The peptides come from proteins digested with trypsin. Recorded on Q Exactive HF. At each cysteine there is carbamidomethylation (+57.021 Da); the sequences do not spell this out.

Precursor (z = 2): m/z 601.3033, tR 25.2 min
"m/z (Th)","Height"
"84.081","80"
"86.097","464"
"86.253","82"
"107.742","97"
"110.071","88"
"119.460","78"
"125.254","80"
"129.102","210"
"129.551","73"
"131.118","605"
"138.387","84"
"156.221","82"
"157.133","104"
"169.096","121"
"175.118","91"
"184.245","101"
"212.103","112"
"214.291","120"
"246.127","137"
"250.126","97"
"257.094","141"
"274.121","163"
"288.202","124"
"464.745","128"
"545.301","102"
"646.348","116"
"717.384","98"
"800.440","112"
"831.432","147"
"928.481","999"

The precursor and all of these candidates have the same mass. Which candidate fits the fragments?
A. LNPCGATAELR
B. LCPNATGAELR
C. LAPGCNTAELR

LCPNATGAELR, listed as B.

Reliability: 99%
Marked peaks: 175.118 -> y_1 | 288.202 -> y_2 | 545.301 -> y_5 | 646.348 -> y_6 | 717.384 -> y_7 | 831.432 -> y_8 | 928.481 -> y_9 | 464.745 -> y_9^2 | 274.121 -> b_2 | 246.127 -> a_2 | 212.103 -> internal-PN | 86.097 -> immonium L/I